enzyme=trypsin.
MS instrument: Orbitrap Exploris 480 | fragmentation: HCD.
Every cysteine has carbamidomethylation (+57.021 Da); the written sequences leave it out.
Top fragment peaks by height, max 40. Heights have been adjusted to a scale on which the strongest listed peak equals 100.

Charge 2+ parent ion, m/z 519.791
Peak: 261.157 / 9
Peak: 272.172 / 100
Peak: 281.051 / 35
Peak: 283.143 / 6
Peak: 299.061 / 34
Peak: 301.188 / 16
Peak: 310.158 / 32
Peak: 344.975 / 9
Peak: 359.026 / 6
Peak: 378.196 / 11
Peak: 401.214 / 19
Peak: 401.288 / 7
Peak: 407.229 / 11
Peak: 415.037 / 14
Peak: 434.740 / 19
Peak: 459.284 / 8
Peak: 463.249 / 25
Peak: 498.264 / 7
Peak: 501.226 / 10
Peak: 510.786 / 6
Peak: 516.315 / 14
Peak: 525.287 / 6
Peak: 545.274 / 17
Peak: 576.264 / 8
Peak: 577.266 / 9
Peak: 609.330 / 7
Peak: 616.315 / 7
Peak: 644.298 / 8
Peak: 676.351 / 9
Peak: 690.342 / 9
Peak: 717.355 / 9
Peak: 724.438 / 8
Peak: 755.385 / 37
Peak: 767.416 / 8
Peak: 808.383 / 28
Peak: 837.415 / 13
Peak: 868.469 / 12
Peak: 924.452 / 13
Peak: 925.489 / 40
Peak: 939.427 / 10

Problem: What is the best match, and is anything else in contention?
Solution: LGLK[Biotin]EPR [0.90]

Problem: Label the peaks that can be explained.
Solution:
272.172  y2
378.196  y4(2+)
401.214  y3
434.740  y5(2+)
463.249  y6(2+)
510.786  prec-18(2+)
525.287  internal GLK[Biotin]
755.385  y4
767.416  b5
868.469  y5
925.489  y6

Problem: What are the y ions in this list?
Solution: y2, y3, y4, y5 and y6.

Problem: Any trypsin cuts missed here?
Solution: None.

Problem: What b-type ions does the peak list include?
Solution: b5.

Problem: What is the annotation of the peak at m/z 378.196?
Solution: m/z 378.196 = y4(2+); the last 4 residues (KEPR), charge 2+.